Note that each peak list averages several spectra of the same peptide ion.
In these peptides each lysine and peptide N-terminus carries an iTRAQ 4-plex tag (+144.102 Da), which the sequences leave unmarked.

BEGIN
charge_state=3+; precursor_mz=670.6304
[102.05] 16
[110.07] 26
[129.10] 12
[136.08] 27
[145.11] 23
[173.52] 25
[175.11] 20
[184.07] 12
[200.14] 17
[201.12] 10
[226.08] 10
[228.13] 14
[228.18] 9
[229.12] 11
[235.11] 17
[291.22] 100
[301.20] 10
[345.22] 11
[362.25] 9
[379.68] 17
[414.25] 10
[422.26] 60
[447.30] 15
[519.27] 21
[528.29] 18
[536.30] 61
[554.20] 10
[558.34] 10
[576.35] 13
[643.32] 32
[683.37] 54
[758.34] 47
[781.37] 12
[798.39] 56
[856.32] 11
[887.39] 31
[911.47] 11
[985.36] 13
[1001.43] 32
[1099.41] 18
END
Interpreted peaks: y(1) +K = 291.22 | y(2) +M = 422.26 | y(3) +N = 536.30 | y(4) +F = 683.37 | y(5) +D = 798.39 | y(6) +L = 911.47 | b(2) +SL = 345.22 | b(6) = 856.32 | b(7) +E = 985.36 | b(8) +N = 1099.41 | y(3)-NH3 = 519.27 | y(5)-NH3 = 781.37 | b(3)-H3PO4 = 414.25 | b(4)-H3PO4 = 528.29 | b(5)-H3PO4 = 643.32 | b(6)-H3PO4 = 758.34 | b(7)-H3PO4 = 887.39 | b(8)-H3PO4 = 1001.43 | internal NL-CO = 200.14 | internal LD-CO = 201.12 | internal NL = 228.13 | internal LD = 229.12 | immonium E = 102.05 | intact tag = 145.11
Assignment: SLS(+79.97)NDDENLDFNMK, strong, 90%; alternatively S(+79.97)LSNDDENLDFNMK, very weak, 5%
PTMs: phosphorylation on S3 | Formula: C75[13C]6H129N20[15N]2O33PS | Calculated monoisotopic mass: 2008.8693 Da | Share of listed intensity explained: 74% | Order not shown by the fragments: S1-L2, S3-D6

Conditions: The sample under study is from Plasmodium falciparum. Spectra were acquired by HCD fragmentation.